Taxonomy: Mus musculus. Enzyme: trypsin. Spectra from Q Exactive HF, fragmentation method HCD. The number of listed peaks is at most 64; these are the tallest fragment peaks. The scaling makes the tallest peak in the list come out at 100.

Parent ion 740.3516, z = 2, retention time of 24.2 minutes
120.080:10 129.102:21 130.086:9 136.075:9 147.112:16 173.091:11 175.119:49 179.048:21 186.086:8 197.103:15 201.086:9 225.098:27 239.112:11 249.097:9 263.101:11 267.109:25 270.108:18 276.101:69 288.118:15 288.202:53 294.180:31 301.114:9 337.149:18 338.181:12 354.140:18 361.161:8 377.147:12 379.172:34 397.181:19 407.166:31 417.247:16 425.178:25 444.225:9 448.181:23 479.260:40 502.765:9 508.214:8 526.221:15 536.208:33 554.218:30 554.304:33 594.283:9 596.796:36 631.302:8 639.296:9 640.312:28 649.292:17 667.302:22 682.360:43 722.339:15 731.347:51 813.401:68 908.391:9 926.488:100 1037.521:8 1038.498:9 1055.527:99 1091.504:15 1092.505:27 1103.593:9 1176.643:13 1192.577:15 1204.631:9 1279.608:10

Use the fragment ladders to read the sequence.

The precursor has m/z 740.3516 and charge 2+, which gives a neutral mass of 1478.689 Da.

y ladder as read from the C-terminus, with water plus a proton (19.018) as the base:
y1 175.119: +156.101 = R
y2 288.202: +113.083 = L/I
y3 417.247: +129.045 = E
y4 554.304: +137.057 = H
y5 682.360: +128.056 = Q
y6 813.401: +131.041 = M
y7 926.488: +113.087 = L/I
y8 1055.527: +129.039 = E
y9 1192.577: +137.050 = H
y10 1279.608: +87.031 = S
Remainder from the last y ion to MH+: 200.09 = a gap (could be A + E, in either order)

b series, N-terminal end first, starting from the mass of a proton (1.007):
b2 201.086: +200.079 = a gap (could be A + E, in either order)
b3 288.118: +87.032 = S
b4 425.178: +137.060 = H
b5 554.218: +129.040 = E
b6 667.302: +113.084 = L/I

What the steps support is [200.079]SHELMQHELR; they leave the rest open. L stands for leucine or isoleucine, which have the same mass.

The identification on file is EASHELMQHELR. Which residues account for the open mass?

EA accounts for the 200.079 gap (calc. 200.080).
Total: 1478.694 Da calculated, 1478.689 Da from the precursor.

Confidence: 99%
Labelled peaks: [(173.091, "a2+"), (175.119, "y1+"), (197.103, "int. SH-CO"), (201.086, "b2+"), (225.098, "int. SH"), (239.112, "int. HE-CO"), (249.097, "int. HE-H2O"), (267.109, "int. HE"), (270.108, "b3-H2O+"), (288.118, "b3+"), (288.202, "y2+"), (354.140, "int. SHE"), (397.181, "a4+"), (407.166, "b4-H2O+"), (417.247, "y3+"), (425.178, "b4+"), (526.221, "a5+"), (536.208, "b5-H2O+"), (554.218, "b5+"), (554.304, "y4+"), (596.796, "y9++"), (631.302, "y10-H2O++"), (640.312, "y10++"), (649.292, "b6-H2O+"), (667.302, "b6+"), (682.360, "y5+"), (731.347, "parent-H2O++"), (813.401, "y6+"), (908.391, "b8-H2O+"), (926.488, "y7+"), (1037.521, "y8-H2O+"), (1038.498, "y8-NH3+"), (1055.527, "y8+"), (1192.577, "y9+"), (1279.608, "y10+")]